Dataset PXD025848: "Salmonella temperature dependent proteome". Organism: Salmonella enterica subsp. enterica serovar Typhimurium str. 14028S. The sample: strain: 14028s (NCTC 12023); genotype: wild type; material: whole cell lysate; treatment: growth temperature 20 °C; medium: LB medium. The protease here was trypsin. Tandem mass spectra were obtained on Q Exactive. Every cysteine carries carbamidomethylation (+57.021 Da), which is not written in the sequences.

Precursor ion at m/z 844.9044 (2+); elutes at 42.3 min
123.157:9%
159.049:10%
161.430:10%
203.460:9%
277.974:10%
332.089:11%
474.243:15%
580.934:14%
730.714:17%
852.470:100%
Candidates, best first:
1. GGDNYSDKPAPLGGGGAR: low, 60%
Neutral mass: 1687.794 Da
Peak labels:
mz,ion
474.24,y6+
852.47,y10+